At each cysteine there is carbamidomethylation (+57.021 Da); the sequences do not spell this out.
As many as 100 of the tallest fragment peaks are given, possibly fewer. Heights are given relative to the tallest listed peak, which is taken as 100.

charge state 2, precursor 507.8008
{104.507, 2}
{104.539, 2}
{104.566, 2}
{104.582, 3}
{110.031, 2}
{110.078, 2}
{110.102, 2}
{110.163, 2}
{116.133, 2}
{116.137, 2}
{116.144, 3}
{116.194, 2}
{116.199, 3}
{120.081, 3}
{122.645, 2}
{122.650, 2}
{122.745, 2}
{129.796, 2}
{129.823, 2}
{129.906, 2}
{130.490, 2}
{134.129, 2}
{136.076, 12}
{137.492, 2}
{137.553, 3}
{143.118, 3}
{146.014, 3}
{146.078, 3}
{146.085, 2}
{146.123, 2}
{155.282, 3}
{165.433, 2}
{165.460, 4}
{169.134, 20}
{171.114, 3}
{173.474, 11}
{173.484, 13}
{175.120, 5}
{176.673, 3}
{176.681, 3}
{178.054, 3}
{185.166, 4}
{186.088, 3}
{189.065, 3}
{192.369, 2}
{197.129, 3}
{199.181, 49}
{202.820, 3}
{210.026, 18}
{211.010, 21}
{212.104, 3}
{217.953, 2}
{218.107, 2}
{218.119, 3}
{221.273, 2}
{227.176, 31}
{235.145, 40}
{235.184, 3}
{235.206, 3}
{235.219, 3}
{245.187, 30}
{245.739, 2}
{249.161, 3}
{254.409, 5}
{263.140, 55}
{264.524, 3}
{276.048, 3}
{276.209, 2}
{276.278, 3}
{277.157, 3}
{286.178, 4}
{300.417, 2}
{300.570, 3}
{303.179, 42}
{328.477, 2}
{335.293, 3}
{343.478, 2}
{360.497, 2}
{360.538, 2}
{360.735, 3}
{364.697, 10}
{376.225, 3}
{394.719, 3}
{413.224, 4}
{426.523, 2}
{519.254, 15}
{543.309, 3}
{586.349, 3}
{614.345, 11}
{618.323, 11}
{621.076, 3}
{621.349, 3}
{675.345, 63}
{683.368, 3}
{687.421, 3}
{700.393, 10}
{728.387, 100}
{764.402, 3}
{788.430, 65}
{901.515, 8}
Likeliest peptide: LLLGVTDQR (0.99)
Explained intensity: 34% | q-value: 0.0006 | Source protein: Flagellar protein (DVU_0045, Q72G18) | Location: 131-139 | Protein's organism: Nitratidesulfovibrio vulgaris | Measured neutral mass: 1013.587 Da | Stretches of unproven order: T6-D7
Assigned peaks: 175.120 = y1, 199.181 = a2, 227.176 = b2, 303.179 = y2, 394.719 = y7^2, 519.254 = y4, 618.323 = y5, 675.345 = y6, 788.430 = y7, 901.515 = y8
Likely interfering peptide: RPAFAANPVA, charge 2, m/z 507.28; its peaks: 286.178 = y3, 543.309 = b5, 614.345 = b6, 728.387 = b7

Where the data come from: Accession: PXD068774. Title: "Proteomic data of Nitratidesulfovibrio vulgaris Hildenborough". The material is from Nitratidesulfovibrio vulgaris str. Hildenborough. Sample conditions: strain: Hildenborough DSM 644; material: whole cell pellet; treatment: no sulfamethoxazole; dose: 0 µM; medium: hydrogen, acetate, sulfate; time: day 31, late stationary phase; extract: tryptic digest of crude extract. Cleaved with trypsin. Acquisition details: instrument Orbitrap Fusion, fragmentation HCD.